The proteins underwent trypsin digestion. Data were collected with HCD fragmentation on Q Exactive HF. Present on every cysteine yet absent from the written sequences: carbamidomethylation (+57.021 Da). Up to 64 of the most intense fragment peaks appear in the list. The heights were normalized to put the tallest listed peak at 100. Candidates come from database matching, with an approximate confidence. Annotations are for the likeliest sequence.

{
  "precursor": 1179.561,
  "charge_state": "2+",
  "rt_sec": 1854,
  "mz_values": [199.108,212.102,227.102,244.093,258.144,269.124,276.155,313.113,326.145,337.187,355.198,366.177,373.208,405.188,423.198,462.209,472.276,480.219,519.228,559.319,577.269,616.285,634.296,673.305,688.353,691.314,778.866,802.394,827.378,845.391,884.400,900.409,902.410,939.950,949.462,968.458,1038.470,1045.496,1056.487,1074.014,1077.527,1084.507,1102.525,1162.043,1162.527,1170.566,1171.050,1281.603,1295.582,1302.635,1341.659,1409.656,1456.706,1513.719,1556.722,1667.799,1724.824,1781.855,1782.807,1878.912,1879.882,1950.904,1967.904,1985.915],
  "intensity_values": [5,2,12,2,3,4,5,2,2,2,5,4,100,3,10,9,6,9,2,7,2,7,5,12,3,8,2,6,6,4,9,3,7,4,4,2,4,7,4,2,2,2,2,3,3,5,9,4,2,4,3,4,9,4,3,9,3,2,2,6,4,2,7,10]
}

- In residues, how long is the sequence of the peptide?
  26 residues in total.

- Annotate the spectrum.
    373.208 y3
  227.102 PE internal
  673.305 b10-H2O
  1985.915 b23
  423.198 b6
  1456.706 y13
  480.219 b7
  884.400 b13-H2O
  1667.799 y16
  1171.050 precursor-NH3^2
  462.209 b7-H2O
  691.314 b10
  902.410 b13
  616.285 b9-H2O
  1045.496 y22^2
  1967.904 b23-H2O
  1878.912 y19
  472.276 y4
  802.394 y7
  827.378 b12-H2O
  634.296 b9
  1170.566 precursor-H2O^2
  276.155 y2
  355.198 y3-H2O
  199.108 PE-CO internal
  1056.487 b15
  1513.719 y14
  949.462 y8
  366.177 b5
  845.391 b12
  1302.635 y11
  939.950 y19^2
  1409.656 b18
  1281.603 b17
  1038.470 b15-H2O
  269.124 b4
  1556.722 b19
  405.188 b6-H2O
  258.144 y2-H2O
  1724.824 y17
  688.353 y6
  1077.527 y9
  1781.855 y18
  577.269 b8
  968.458 y20^2
  212.102 b3
  244.093 NE internal
  1074.014 y23^2
  1102.525 y24^2

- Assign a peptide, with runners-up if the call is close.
  GPGGPGGPGGPGGPGPQQFNESVPEK
Conf.: 0.98
Other candidates: none

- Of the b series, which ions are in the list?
  b3, b4, b5, b6, b7, b8, b9, b10, b12, b13, b15, b17, b18, b19 and b23.

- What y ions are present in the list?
  y2, y3, y4, y6, y7, y8, y9, y11, y13, y14, y16, y17, y18, y19, y20, y22, y23 and y24.

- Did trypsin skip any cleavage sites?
  No missed sites.

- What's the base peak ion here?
  For m/z 373.208, the assignment is y3: the last 3 residues (PEK), charge 1+.